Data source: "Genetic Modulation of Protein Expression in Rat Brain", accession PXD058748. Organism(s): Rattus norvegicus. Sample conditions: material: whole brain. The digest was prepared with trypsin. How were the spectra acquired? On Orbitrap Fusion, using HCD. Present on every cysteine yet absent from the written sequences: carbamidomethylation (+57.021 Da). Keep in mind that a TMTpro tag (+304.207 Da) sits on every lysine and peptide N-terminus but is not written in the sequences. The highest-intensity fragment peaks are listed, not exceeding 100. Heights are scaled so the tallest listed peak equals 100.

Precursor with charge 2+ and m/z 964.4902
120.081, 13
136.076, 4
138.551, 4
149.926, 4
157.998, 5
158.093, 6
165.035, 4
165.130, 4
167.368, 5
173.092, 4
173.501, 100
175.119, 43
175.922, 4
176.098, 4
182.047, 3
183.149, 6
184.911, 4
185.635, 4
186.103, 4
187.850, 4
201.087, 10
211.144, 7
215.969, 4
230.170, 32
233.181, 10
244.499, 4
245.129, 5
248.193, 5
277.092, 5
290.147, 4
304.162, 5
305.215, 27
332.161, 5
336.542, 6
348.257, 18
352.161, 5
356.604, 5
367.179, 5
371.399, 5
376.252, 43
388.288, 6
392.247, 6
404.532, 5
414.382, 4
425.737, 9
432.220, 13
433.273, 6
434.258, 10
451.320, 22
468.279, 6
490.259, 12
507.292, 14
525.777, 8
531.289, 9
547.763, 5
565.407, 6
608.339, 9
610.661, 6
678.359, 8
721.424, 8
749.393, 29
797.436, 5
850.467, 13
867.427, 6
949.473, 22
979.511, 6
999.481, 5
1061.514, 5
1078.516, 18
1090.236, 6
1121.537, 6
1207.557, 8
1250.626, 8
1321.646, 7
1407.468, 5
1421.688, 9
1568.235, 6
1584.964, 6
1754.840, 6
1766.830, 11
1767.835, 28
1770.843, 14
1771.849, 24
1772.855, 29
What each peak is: 175.119 -> y1, 304.162 -> y2, 432.220 -> y4, 531.289 -> y5, 678.359 -> y6, 749.393 -> y7, 949.473 -> y9, 1078.516 -> y10, 1207.557 -> y11, 1421.688 -> y13, 376.252 -> b1, 507.292 -> b2, 608.339 -> b3, 721.424 -> b4, 850.467 -> b5, 979.511 -> b6, 1250.626 -> b9, 158.093 -> y1-NH3, 348.257 -> a1, 120.081 -> Imm-F, 305.215 -> cleaved tag
Proposed peptides:
- AMTLEEAEAFVGAER (0.99)
Calculated monoisotopic mass: 1926.9682 Da; Mass error: -1.2 ppm; Share of listed intensity explained: 37%; Bond coverage: 12 of 14; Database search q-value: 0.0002; Protein: Plexin-B2 (Plxnb2, A6K7K6); Measured neutral mass: 1926.966 Da